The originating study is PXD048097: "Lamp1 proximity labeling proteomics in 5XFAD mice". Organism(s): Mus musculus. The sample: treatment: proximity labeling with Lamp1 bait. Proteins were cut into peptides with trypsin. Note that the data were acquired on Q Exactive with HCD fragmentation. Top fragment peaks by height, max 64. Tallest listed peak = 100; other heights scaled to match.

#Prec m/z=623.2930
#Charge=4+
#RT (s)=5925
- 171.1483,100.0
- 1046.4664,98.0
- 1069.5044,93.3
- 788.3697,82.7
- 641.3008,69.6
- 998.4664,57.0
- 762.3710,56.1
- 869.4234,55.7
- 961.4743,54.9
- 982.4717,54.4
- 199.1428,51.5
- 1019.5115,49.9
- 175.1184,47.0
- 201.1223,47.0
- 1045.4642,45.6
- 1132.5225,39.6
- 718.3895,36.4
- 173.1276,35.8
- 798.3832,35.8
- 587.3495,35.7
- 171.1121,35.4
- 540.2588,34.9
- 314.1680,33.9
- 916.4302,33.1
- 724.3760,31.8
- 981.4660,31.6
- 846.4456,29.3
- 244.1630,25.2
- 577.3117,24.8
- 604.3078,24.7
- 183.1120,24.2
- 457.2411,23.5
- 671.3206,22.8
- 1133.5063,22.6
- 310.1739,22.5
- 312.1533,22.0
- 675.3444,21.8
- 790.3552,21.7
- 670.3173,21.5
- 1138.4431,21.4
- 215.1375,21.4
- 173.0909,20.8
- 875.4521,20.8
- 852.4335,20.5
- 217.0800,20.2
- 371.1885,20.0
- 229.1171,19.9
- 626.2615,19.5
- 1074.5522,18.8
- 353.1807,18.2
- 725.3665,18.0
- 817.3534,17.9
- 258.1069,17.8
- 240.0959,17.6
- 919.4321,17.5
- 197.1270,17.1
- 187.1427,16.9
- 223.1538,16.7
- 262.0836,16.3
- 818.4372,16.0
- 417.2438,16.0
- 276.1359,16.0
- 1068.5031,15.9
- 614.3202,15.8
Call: GIGGM(+15.99)KPSM(+15.99)SDTNLAEAGHFFYK (90%)
Precursor error: +3.0 ppm | Matched intensity: 17% | Backbone bonds with an ion: 9 of 22 | Protein: Protein piccolo (Pclo, Q9QYX7) | Location: 2915-2937 | Protein's organism: Mus musculus | Measured neutral mass: 2489.143 Da
Peaks accounted for: b2 = 171.1121 | y2 = 310.1739 | y5 2+ = 371.1885 | y3 = 457.2411 | y4 = 604.3078 | y6 = 798.3832 | y7 = 869.4234 | y8 = 998.4664 | y9 = 1069.5044